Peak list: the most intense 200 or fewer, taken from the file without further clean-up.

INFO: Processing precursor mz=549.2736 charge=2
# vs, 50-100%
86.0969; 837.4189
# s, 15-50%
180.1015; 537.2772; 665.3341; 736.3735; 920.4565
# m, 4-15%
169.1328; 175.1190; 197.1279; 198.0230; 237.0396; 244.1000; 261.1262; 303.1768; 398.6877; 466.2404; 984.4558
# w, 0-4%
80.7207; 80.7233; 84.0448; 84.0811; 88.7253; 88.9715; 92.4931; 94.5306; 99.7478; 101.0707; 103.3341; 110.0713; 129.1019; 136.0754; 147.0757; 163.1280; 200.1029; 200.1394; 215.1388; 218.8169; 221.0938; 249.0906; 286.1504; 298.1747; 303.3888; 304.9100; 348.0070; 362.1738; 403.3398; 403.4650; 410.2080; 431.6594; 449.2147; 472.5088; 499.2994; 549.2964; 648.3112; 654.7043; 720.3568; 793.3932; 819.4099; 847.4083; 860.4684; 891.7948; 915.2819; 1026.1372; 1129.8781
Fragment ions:
ion	m/z
y1 +R	175.12
y2 +Q	303.18
y3 +Y	466.24
y4 +A	537.28
y5 +Q	665.33
y6 +A	736.37
y7 +T	837.42
y8 +M[+15.9949]	984.46
b2 +IM[+15.9949]	261.13
b3 +T	362.17
y2-NH3	286.15
y3-NH3	449.21
y5-NH3	648.31
y7-H2O	819.41
y7-H2O^2	410.21
y8-CH4SO	920.46
b2-CH4SO	197.13
b3-CH4SO	298.17
int. AQ	200.10
int. M[+15.9949]T-CO	221.09
int. M[+15.9949]T	249.09
imm(Q-NH3)	84.04
imm(L/I)	86.10
imm(Q)	101.07
imm(Y)	136.08
Leading candidate: IM[+15.9949]TAQAYQR [0.99]
PTMs: oxidation on M2
Theoretical neutral mass: 1096.5335 Da
Matched intensity: 70%
Bond coverage: 8 of 8
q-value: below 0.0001
Observed mass: 1096.533 Da
Residues whose order the peaks leave open: none

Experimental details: Taxon: Schistosoma mansoni. Sample conditions: material: esophageal fragment of adult worm; time: adult, 45 days after mouse infection. Peptides were generated by digestion with trypsin. Spectra from Q Exactive HF.